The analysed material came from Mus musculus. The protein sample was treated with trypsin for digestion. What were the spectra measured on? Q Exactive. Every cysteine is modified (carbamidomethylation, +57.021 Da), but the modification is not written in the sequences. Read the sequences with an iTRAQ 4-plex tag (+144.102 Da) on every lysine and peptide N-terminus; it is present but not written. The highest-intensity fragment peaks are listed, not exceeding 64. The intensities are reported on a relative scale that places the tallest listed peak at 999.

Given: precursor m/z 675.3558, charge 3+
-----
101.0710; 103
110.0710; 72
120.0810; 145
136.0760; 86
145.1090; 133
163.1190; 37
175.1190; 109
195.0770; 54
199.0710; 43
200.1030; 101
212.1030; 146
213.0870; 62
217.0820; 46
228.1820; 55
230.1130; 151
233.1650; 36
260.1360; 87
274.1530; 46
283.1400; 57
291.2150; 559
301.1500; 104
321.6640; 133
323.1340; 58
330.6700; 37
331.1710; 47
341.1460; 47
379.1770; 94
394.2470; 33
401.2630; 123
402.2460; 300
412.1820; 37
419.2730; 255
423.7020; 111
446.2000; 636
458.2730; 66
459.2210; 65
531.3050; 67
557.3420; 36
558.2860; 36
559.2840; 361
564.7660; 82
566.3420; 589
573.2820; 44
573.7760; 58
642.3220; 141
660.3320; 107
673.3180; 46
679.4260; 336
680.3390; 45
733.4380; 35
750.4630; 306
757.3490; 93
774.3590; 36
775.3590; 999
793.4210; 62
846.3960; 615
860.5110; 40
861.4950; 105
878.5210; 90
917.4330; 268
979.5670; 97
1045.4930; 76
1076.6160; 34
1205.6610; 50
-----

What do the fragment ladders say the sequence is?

The neutral mass is 2023.046 Da for the 3+ precursor at m/z 675.3558.

From a start of water plus a proton (19.018), the y ions read from the C-terminal end:
y1 291.2150: +272.1972 = K(+144.10)
y2 419.2730: +128.0580 = Q
y3 566.3420: +147.0690 = F
y4 679.4260: +113.0840 = L/I
y5 750.4630: +71.0370 = A
y6 878.5210: +128.0580 = Q
y7 979.5670: +101.0460 = T
Remaining mass between the last y ion and MH+: 1044.49 = a gap, left open

b ladder (N-terminus first), start = proton (1.007):
b1 260.1360: +259.1287 = D with the terminal +144.10
b2 331.1710: +71.0350 = A
b3 446.2000: +115.0290 = D
b4 559.2840: +113.0840 = L/I
b5 660.3320: +101.0480 = T
b6 775.3590: +115.0270 = D
b7 846.3960: +71.0370 = A
b8 917.4330: +71.0370 = A
b9 1045.4930: +128.0600 = Q

The spectrum is assigned to DADLTDAAQTQALFQK, calculated mass 2023.047 Da. The ladders do not distinguish L from I.

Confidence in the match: secure
Fragment annotation:
775.3590 → b6
446.2000 → b3
846.3960 → b7
566.3420 → y3
291.2150 → y1
559.2840 → b4
679.4260 → y4
750.4630 → y5
402.2460 → y2-17
917.4330 → b8
419.2730 → y2
230.1130 → int. QT
212.1030 → int. QT-18
120.0810 → imm. F
642.3220 → b5-18
145.1090 → cleaved tag
401.2630 → y2-18
660.3320 → b5
861.4950 → y6-17
301.1500 → int. AQT
101.0710 → imm. Q
200.1030 → int. AQ
979.5670 → y7
757.3490 → b6-18
878.5210 → y6
260.1360 → b1
1045.4930 → b9
283.1400 → int. AQT-18
331.1710 → b2
217.0820 → int. TD
199.0710 → int. TD-18
733.4380 → y5-17